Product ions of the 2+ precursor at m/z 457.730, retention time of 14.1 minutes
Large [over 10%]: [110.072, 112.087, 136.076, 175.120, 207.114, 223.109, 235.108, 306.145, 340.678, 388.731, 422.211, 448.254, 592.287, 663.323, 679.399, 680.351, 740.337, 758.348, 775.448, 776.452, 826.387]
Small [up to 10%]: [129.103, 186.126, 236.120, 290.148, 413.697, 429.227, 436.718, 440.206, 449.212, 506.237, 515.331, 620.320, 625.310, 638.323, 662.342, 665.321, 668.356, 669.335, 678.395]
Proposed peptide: AYAYRDR, probability 98%
Calculated mass: 913.4406 Da
Bond coverage: 5 of 6
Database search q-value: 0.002
Neutral mass: 913.445 Da
Assigned peaks: 112.087 = Imm-R-NH3 | 136.076 = Imm-Y | 175.120 = y1 | 207.114 = a2 | 235.108 = b2 | 290.148 = y2 | 306.145 = b3 | 340.678 = y5²⁺ | 413.697 = y6-NH3²⁺ | 422.211 = y6²⁺ | 449.212 = precursor-NH3²⁺ | 506.237 = AYRD internal | 592.287 = y4-NH3 | 625.310 = b5 | 662.342 = y5-H2O | 663.323 = y5-NH3 | 680.351 = y5 | 740.337 = b6 | 826.387 = y6-NH3

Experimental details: Sample from Desulfofundulus sp. TPOSR. Peptides were produced with trypsin as the protease. Run on Orbitrap Exploris 480, fragmented with HCD.